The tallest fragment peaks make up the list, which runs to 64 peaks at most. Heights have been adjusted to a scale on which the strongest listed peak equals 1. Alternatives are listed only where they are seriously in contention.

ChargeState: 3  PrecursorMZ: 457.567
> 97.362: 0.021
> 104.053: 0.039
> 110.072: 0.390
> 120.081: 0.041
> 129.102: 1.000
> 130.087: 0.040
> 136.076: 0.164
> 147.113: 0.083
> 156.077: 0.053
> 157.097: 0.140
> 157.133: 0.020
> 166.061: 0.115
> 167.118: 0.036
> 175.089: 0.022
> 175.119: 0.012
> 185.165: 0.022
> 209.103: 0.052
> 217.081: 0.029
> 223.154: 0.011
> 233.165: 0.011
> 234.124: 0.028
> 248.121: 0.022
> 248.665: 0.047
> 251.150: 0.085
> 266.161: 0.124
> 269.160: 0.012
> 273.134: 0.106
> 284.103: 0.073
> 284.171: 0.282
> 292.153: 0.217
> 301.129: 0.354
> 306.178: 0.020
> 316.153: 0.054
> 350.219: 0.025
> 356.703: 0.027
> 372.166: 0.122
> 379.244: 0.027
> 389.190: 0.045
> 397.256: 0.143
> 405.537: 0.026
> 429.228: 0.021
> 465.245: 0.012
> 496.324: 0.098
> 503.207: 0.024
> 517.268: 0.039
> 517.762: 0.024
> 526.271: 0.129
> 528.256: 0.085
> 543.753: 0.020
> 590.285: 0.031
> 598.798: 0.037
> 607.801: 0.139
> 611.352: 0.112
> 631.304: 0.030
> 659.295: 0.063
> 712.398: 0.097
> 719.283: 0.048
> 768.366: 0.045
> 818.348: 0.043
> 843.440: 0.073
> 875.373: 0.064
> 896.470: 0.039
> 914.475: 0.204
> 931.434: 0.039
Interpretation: GVYHAMTDVIHK
Conf.: secure, 99%
Monoisotopic mass: 1369.6813 Da | Protein's organism: Paracoccus denitrificans | Neutral mass: 1369.679 Da | Residues whose order the peaks leave open: G1-V2
Fragment annotation: 104.053 M immonium, 110.072 H immonium, 129.102 a2, 130.087 y1-NH3, 136.076 Y immonium, 147.113 y1, 157.097 b2, 209.103 int HA, 217.081 int TD, 223.154 int IH-CO, 248.665 y4++, 251.150 int IH, 266.161 y2-H2O, 273.134 int YH-CO, 284.171 y2, 301.129 int YH, 306.178 y5++, 350.219 int VIH, 356.703 y6++, 372.166 int YHA, 379.244 y3-H2O, 397.256 y3, 405.537 y10+++, 465.245 int DVIH, 496.324 y4, 503.207 int YHAM, 517.268 y9-H2O++, 517.762 y9-NH3++, 526.271 y9++, 528.256 b5, 598.798 y10-H2O++, 607.801 y10++, 611.352 y5, 631.304 a6, 659.295 b6, 712.398 y6, 843.440 y7, 875.373 b8, 896.470 y8-H2O, 914.475 y8

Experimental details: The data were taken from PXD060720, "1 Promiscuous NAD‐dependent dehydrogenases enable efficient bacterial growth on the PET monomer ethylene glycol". Origin (species): Paracoccus denitrificans SD1. Sample details: material: cells. Proteolytic enzyme: trypsin. Instrument: Orbitrap Exploris 480; fragmentation: HCD.